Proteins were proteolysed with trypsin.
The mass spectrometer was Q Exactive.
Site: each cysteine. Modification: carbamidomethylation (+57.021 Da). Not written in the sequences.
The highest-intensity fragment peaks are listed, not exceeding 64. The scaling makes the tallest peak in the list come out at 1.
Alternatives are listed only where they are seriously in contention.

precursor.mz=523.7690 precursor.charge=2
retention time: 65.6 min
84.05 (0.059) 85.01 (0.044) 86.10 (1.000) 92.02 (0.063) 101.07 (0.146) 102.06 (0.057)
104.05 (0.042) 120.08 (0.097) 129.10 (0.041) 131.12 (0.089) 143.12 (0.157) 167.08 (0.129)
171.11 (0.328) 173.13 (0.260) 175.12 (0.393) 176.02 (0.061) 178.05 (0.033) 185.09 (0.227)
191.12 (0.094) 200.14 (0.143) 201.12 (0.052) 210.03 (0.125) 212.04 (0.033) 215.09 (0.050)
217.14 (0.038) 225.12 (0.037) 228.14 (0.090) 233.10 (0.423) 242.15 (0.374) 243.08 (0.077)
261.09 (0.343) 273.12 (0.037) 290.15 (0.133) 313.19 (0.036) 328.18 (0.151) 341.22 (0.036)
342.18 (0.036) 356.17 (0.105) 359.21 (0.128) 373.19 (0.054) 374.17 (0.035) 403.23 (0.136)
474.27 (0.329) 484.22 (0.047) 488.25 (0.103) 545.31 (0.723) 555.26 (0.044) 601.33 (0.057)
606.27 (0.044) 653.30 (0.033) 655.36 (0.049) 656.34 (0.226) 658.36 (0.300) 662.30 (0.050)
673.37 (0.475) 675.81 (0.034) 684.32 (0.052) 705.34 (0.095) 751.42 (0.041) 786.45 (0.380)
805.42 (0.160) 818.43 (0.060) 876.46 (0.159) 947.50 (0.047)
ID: EMLQAAIDR, 99%
Calculated mass: 1045.5226 Da
Error: +0.8 ppm
Explained intensity: 58%
Neutral mass: 1045.523 Da
Ions assigned: 175.12 -> y1, 290.15 -> y2, 403.23 -> y3, 474.27 -> y4, 545.31 -> y5, 673.37 -> y6, 786.45 -> y7, 261.09 -> b2, 374.17 -> b3, 273.12 -> y2-NH3, 655.36 -> y6-H2O, 656.34 -> y6-NH3, 328.18 -> y6-H2O²⁺, 243.08 -> b2-H2O, 356.17 -> b3-H2O, 484.22 -> b4-H2O, 555.26 -> b5-H2O, 102.06 -> a1, 233.10 -> a2, 313.19 -> LQA internal, 373.19 -> MLQ internal, 84.05 -> E-H2O immonium, 86.10 -> L/I immonium, 101.07 -> Q immonium, 104.05 -> M immonium
Probably mixed in: VAAFGIEPSR [z=2] - 171.11 -> b2, 242.15 -> b3, 359.21 -> y3, 488.25 -> y4, 601.33 -> y5, 658.36 -> y6, 805.42 -> y7, 876.46 -> y8, 947.50 -> y9